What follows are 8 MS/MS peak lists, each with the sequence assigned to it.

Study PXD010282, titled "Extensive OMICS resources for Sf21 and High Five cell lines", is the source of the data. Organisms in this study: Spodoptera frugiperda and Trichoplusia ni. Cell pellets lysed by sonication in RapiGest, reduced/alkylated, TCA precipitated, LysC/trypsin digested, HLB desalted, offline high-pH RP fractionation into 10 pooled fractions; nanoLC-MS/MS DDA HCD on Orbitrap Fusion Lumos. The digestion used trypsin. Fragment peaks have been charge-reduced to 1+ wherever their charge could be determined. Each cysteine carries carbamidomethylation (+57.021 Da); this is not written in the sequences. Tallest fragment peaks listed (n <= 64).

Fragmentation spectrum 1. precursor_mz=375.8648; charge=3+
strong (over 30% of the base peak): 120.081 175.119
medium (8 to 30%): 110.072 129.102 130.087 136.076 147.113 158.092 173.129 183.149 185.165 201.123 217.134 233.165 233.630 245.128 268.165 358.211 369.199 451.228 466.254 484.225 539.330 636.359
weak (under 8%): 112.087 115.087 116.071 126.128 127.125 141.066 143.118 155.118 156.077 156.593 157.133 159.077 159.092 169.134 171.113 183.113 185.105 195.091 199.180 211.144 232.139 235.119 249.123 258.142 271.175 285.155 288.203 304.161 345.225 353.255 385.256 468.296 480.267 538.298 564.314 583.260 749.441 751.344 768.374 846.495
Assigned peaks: immonium H at 110.07, immonium R-NH3 at 112.09, immonium F at 120.08, internal-IG-CO at 143.12, y2++ at 156.59, y1-NH3 at 158.09, internal-IG at 171.11, y1 at 175.12, y3++ at 185.11, a2 at 217.13, b2 at 245.13, internal-IGN at 285.16, b3 at 358.21, y3 at 369.20, y4 at 484.23, y7-NH3 at 751.34, y7 at 768.37
Candidates, best first:
#1 PFIGNLDGHR, probability 99%
Theoretical neutral mass: 1124.5727 Da
Explained intensity: 45%
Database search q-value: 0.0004
Observed mass: 1124.573 Da

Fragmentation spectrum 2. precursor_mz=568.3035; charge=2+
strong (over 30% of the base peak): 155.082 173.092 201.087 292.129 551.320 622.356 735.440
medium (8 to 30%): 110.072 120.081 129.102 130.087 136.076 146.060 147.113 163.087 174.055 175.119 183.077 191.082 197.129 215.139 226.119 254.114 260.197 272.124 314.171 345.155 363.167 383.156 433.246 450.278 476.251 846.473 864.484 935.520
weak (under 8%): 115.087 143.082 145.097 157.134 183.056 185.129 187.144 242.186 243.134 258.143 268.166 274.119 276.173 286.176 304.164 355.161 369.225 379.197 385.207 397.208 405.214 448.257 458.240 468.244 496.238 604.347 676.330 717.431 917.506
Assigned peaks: internal-AA-CO at 115.09, y1-H2O at 129.10, y1-NH3 at 130.09, internal-AA at 143.08, y1 at 147.11, internal-LA-CO at 157.13, a2 at 173.09, b2-H2O at 183.08, internal-LA at 185.13, b2 at 201.09, internal-EL-CO at 215.14, y2-H2O at 242.19, internal-EL at 243.13, b3-H2O at 254.11, y2 at 260.20, internal-LAT-H2O at 268.17, b3 at 272.12, internal-TW[Trp->Kynurenin]-H2O at 274.12, internal-W[Trp->Kynurenin]I-CO at 276.17, internal-LAT at 286.18, internal-TW[Trp->Kynurenin] at 292.13, internal-W[Trp->Kynurenin]I at 304.16, internal-AEL at 314.17, internal-ATW[Trp->Kynurenin]-H2O at 345.16, internal-ATW[Trp->Kynurenin] at 363.17, b4-H2O at 383.16, internal-AAEL at 385.21, internal-TW[Trp->Kynurenin]I at 405.21, y3-NH3 at 433.25, internal-LATW[Trp->Kynurenin] at 476.25, b5-H2O at 496.24, y4 at 551.32, y5-H2O at 604.35, y5 at 622.36, y6-H2O at 717.43, y6 at 735.44, y7-H2O at 846.47, y7 at 864.48, y8-H2O at 917.51, y8 at 935.52
Candidates, best first:
#1 EAAELATW[Trp->Kynurenin]IK, probability 90%
Theoretical neutral mass: 1134.5921 Da
Explained intensity: 75%
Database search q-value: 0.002
Observed mass: 1134.592 Da

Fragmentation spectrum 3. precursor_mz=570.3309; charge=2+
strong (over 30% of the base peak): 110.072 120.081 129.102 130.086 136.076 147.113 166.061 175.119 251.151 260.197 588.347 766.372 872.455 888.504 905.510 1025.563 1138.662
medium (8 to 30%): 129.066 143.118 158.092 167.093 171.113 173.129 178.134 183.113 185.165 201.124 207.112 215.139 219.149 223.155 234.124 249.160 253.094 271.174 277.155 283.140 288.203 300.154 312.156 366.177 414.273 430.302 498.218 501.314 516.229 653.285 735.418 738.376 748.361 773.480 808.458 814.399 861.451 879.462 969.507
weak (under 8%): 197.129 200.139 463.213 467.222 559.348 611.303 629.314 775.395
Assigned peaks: immonium H at 110.07, y1-H2O at 129.10, y1-NH3 at 130.09, y1 at 147.11, a2 at 223.16, b2 at 251.15, y2 at 260.20, y5-H2O++ at 271.17, internal-IEG at 300.15, b3 at 366.18, y4 at 430.30, b4 at 467.22, y5 at 559.35, a7 at 738.38, b7-H2O at 748.36, b7 at 766.37, y7 at 773.48, b8-H2O at 861.45, b8 at 879.46, y8 at 888.50, y9 at 1025.56
Candidates, best first:
#1 IHDTIEGIIK picked at isotope +1, probability 99%
Theoretical neutral mass: 1137.6394 Da
Explained intensity: 42%
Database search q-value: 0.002
Observed mass: 1138.647 Da (M+1 peak)

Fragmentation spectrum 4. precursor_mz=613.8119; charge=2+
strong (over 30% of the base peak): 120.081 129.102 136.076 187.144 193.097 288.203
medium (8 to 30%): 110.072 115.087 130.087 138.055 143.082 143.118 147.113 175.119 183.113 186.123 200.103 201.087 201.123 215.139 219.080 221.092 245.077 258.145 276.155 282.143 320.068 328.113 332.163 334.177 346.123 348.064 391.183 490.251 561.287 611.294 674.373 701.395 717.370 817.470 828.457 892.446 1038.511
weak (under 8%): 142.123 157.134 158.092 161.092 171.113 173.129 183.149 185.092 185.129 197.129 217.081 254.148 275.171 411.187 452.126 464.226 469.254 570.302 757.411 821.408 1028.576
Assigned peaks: y1-H2O at 129.10, y1-NH3 at 130.09, immonium Y at 136.08, y1 at 147.11, a2 at 193.10, b2 at 221.09, y2-H2O at 258.15, y2 at 276.16, internal-IAM[Oxidation] at 332.16, b3 at 334.18, y3 at 391.18, y4 at 490.25, y5 at 561.29, y6 at 674.37, y7-CH4SO at 757.41, y7 at 821.41, y8 at 892.45
Candidates, best first:
#1 GYIAM[Oxidation]LAVDEK picked at isotope +1, probability 99%
Theoretical neutral mass: 1224.6060 Da
Explained intensity: 35%
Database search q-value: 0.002
Observed mass: 1225.609 Da (M+1 peak)

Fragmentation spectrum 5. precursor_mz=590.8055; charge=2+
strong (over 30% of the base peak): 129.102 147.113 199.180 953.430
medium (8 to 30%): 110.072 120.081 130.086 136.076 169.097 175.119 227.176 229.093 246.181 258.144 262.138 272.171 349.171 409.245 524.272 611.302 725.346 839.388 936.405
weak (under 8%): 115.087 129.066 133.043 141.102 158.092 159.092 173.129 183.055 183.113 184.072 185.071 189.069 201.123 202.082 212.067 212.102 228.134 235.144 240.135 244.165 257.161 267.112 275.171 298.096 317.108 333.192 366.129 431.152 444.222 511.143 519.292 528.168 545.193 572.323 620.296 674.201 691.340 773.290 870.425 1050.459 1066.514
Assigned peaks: y1-H2O at 129.10, y1-NH3 at 130.09, immonium Y at 136.08, y1 at 147.11, internal-NS-H2O at 184.07, a2 at 199.18, internal-NS at 202.08, b2 at 227.18, internal-LN at 228.13, internal-NN at 229.09, y2 at 246.18, internal-NSD at 317.11, internal-SDY at 366.13, y3 at 409.25, internal-NNSD at 431.15, y4 at 524.27, y5 at 611.30, y6 at 725.35, y7 at 839.39, y8-NH3 at 936.41, y8 at 953.43, y9 at 1066.51
Candidates, best first:
#1 LLNNNSDYVK picked at isotope +1, probability 99%
Theoretical neutral mass: 1178.5932 Da
Explained intensity: 61%
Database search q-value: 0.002
Observed mass: 1179.596 Da (M+1 peak)

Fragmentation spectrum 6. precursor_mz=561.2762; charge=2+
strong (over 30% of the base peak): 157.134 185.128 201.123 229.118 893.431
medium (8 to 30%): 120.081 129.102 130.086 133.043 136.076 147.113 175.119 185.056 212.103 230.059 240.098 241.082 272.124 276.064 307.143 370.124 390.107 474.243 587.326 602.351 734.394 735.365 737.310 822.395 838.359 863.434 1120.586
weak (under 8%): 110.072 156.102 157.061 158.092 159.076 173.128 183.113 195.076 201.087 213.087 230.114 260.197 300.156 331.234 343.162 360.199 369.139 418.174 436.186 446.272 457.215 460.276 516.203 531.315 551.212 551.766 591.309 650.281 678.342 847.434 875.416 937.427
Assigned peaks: immonium F at 120.08, y1-NH3 at 158.09, y1 at 175.12, a2 at 230.11, b2-H2O at 240.10, b2-NH3 at 241.08, y3 at 360.20, b3-H2O at 369.14, b3-NH3 at 370.12, y4-NH3 at 457.22, y4 at 474.24, precursor-H2O++ at 551.77, y5 at 587.33, y6 at 734.39, y7 at 863.43
Candidates, best first:
#1 QEEFINANR picked at isotope +1, probability 99%
Theoretical neutral mass: 1119.5309 Da
Explained intensity: 21%
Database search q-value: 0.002
Observed mass: 1120.538 Da (M+1 peak)
Probable co-eluting peptide: ALVTSVDECK (2+, m/z 561.28): y1 at 147.11, b2 at 185.13, y2 at 307.14, y3 at 436.19, y4 at 551.21, y5 at 650.28, y6 at 737.31, y7 at 838.36, y8 at 937.43

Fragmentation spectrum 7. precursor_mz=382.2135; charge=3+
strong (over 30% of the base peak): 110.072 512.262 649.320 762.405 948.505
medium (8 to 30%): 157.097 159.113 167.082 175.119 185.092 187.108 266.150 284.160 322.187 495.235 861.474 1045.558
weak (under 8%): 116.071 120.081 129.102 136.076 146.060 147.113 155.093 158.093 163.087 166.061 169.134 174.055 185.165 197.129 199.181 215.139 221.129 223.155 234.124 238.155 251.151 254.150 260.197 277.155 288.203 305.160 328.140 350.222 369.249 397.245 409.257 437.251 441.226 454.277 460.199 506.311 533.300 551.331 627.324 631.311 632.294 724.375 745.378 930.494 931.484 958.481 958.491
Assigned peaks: immonium H at 110.07, immonium F at 120.08, internal-PS-CO at 157.10, y1-NH3 at 158.09, internal-SV-CO at 159.11, internal-PS-H2O at 167.08, a2 at 169.13, y1 at 175.12, internal-PS at 185.09, internal-SV at 187.11, b2 at 197.13, internal-IH-CO at 223.16, internal-IH at 251.15, b3-H2O at 266.15, b3 at 284.16, y2-NH3 at 305.16, y2 at 322.19, internal-HW[Trp->Kynurenin] at 328.14, internal-PSVI at 397.25, internal-SVIH at 437.25, internal-IHW[Trp->Kynurenin] at 441.23, y3-NH3 at 495.24, y3 at 512.26, y4-H2O at 631.31, y4-NH3 at 632.29, y4 at 649.32, internal-PSVIHW[Trp->Kynurenin] at 724.38, y5-NH3 at 745.38, y5 at 762.41, y6 at 861.47, y7-H2O at 930.49, y7-NH3 at 931.48, y7 at 948.51, y8 at 1045.56
Candidates, best first:
#1 VPSVIHW[Trp->Kynurenin]FR, probability 90%
Theoretical neutral mass: 1143.6189 Da
Explained intensity: 88%
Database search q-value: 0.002
Observed mass: 1143.619 Da

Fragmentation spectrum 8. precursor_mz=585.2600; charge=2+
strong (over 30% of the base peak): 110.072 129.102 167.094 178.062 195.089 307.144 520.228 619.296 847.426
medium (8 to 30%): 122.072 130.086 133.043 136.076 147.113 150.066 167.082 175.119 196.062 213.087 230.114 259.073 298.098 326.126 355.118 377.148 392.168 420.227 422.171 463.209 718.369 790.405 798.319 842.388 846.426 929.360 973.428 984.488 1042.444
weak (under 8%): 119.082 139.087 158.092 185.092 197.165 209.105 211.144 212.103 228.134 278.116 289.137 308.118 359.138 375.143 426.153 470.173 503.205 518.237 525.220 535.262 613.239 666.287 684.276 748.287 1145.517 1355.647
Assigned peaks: immonium H at 110.07, y1-H2O at 129.10, y1-NH3 at 130.09, immonium C(cam) at 133.04, immonium Y at 136.08, y1 at 147.11, a2 at 167.09, b2 at 195.09, y2 at 307.14, b3-H2O at 308.12, b3 at 326.13, y3 at 420.23, b8-NH3++ at 422.17, b5 at 470.17
Candidates, best first:
#1 GHMSGYNLCK picked at isotope +3, probability 85%
#2 GHMSGYN[Deamidated]LCK picked at isotope +2, probability 10%
The 1 Da shift has two readings: isotope or deamidation.
Theoretical neutral mass: 1165.5008 Da
Explained intensity: 40%
Observed mass: 1168.505 Da (M+3 peak)